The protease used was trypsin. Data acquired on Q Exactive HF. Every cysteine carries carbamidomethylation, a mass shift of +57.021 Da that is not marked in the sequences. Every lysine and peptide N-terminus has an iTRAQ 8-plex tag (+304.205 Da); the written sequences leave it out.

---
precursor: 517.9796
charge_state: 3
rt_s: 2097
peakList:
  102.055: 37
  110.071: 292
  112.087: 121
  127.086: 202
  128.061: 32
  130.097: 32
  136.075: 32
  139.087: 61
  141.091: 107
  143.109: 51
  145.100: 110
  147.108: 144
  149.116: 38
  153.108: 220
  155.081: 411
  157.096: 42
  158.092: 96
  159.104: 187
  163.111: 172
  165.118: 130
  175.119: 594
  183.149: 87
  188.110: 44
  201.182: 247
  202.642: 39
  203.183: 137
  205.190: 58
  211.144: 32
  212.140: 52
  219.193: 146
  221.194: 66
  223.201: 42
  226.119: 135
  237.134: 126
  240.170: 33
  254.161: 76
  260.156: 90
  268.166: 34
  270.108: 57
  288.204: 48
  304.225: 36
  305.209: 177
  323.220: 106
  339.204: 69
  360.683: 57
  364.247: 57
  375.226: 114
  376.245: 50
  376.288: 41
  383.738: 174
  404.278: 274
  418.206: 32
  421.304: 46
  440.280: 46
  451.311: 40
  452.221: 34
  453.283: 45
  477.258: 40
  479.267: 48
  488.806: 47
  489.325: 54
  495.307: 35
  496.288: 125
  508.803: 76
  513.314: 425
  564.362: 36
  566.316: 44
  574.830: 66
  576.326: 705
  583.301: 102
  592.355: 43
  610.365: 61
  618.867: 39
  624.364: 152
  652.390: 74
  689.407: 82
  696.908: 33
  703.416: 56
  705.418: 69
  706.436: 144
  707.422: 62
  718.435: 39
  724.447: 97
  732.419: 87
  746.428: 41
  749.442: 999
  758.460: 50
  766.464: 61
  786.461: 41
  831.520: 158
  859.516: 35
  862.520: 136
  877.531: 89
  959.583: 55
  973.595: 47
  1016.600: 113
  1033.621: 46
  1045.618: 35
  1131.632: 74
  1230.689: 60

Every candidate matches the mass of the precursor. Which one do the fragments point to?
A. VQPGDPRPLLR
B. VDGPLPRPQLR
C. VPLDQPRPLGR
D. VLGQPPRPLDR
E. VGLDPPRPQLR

Choice B (VDGPLPRPQLR). Per candidate, the matched b and y ions number 7 for A, 13 for B, 4 for C, 4 for D and 9 for E.

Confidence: near certain, 99%
Matched peaks:
mz,ion
175.119,y1
288.204,y2
513.314,y4
766.464,y6
383.738,y6++
440.280,y7++
488.806,y8++
1033.621,y9
574.830,y10++
404.278,b1
576.326,b3
786.461,b5
689.407,b10++
158.092,y1-NH3
495.307,y4-H2O
496.288,y4-NH3
652.390,y5-NH3
749.442,y6-NH3
375.226,y6-NH3++
862.520,y7-NH3
959.583,y8-NH3
1016.600,y9-NH3
508.803,y9-NH3++
1131.632,y10-NH3
566.316,y10-NH3++
624.364,b9-NH3++
376.288,a1
127.086,internal GP-CO
155.081,internal GP
183.149,internal PL-CO
211.144,internal PL
226.119,internal PQ
254.161,internal PR
268.166,internal GPL
270.108,internal DGP
339.204,internal PQL
592.355,internal PRPQL
112.087,imm(R-NH3)